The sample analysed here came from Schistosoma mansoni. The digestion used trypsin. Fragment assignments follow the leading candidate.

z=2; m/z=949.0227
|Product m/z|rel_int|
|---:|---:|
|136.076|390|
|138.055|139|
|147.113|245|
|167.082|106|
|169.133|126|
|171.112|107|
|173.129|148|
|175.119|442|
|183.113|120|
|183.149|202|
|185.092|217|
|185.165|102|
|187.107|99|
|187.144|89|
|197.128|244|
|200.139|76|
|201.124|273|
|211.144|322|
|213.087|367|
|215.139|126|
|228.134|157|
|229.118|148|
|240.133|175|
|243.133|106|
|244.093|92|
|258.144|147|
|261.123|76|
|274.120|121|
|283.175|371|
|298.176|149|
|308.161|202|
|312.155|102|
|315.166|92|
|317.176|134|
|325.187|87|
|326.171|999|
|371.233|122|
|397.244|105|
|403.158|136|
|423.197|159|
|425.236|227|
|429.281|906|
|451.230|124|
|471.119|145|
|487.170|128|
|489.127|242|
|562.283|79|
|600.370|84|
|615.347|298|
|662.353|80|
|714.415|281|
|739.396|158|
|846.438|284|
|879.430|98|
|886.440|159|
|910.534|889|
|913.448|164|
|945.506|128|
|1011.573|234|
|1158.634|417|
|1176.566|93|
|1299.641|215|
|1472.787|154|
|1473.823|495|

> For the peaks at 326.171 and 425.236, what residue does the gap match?
Delta = 99.065; match: valine (V) (residue mass 99.068).

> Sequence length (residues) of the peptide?
Its length is 18 residues.

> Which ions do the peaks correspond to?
{"147.113": "y1", "169.133": "internal-PV-CO", "183.149": "internal-PL-CO", "185.092": "a2", "187.107": "internal-VS", "197.128": "internal-PV", "200.139": "internal-NL-CO", "211.144": "internal-PL", "213.087": "b2", "228.134": "internal-NL", "283.175": "internal-PGK", "298.176": "a3", "308.161": "b3-H2O", "315.166": "internal-SNL", "326.171": "b3", "397.244": "a4", "425.236": "b4", "429.281": "y4", "615.347": "y6", "714.415": "y7", "739.396": "b7", "910.534": "y9", "1011.573": "y10", "1158.634": "y11", "1472.787": "y14"}

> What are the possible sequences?
DPLVSNLFTPVVGEPGKK, 99%

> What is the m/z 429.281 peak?
The annotation at m/z 429.281 is y4, which stands for the last 4 residues (PGKK), charge 1+.

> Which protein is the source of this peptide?
Paramyosin (A0A3Q0KIP4), residues 608 to 625 (other genes whose proteins hold it: 1).